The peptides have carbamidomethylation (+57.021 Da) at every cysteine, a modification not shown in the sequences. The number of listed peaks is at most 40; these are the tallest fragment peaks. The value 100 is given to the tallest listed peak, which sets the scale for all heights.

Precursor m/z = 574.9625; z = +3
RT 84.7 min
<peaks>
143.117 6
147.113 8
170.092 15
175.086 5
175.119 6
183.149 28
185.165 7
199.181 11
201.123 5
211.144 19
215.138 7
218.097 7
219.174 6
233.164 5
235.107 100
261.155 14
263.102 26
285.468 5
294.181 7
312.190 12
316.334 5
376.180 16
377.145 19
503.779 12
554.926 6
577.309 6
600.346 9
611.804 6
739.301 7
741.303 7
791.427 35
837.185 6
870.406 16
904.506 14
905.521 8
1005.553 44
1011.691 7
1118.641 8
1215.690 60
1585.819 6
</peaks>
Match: DFNMPLTISSLKDGGK (0.99)
Formula: C75H123N19O25S | Intensity explained: 71% | Bonds covered: 10 of 15 | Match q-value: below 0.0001 | Protein match: PDZ and LIM domain protein 5 (PDLIM5, Q96HC4) | Position in protein: 23-38 | Taxon: Homo sapiens | Observed mass: 1721.866 Da
What each peak is:
147.113: y1
261.155: y3
376.180: y4
791.427: y8
904.506: y9
1005.553: y10
1118.641: y11
1215.690: y12
263.102: b2
377.145: b3
235.107: a2
183.149: internal PL-CO
201.123: internal IS
211.144: internal PL
215.138: internal LT
294.181: internal PLT-H2O
312.190: internal PLT

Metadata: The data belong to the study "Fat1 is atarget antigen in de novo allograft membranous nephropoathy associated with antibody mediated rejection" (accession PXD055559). organism=Homo sapiens. Conditions of this sample: material: kidney allograft glomeruli (laser-microdissected, FFPE). Enzyme used for proteolysis: trypsin. Spectra from Q Exactive.